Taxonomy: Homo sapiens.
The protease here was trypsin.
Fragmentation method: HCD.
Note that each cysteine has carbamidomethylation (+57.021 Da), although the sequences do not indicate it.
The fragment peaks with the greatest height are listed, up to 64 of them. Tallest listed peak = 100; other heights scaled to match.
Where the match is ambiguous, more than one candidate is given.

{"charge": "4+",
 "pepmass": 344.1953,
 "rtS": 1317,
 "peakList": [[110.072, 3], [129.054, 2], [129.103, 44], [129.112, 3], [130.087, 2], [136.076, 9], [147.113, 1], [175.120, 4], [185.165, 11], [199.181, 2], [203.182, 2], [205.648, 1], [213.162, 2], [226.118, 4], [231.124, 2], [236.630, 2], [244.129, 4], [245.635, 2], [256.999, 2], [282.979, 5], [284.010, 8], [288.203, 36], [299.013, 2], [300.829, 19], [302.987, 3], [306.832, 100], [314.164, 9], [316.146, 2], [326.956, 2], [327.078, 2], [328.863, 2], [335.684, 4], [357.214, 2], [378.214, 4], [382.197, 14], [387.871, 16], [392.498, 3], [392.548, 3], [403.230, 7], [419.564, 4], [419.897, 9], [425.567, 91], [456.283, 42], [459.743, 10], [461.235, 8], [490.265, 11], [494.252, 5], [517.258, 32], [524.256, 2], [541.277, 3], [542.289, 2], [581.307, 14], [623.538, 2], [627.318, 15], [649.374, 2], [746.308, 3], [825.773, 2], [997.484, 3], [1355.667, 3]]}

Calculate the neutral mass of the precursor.
1372.752 Da, where the mass equals 4 times (m/z − 1.00728).

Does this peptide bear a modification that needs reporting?
The answer is no.

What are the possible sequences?
VLKDYKHSDLR (confidence 99%)

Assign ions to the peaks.
110.072 = imm(H), 136.076 = imm(Y), 175.120 = y1, 185.165 = a2, 213.162 = b2, 236.630 = y4-H2O++, 244.129 = internal KD, 245.635 = y4++, 288.203 = y2, 306.832 = y7+++, 314.164 = y5++, 357.214 = internal LKD, 378.214 = y6++, 387.871 = y9+++, 403.230 = y3, 425.567 = y10+++, 456.283 = b4, 459.743 = y7++, 490.265 = y4, 517.258 = y8++, 581.307 = y9++, 627.318 = y5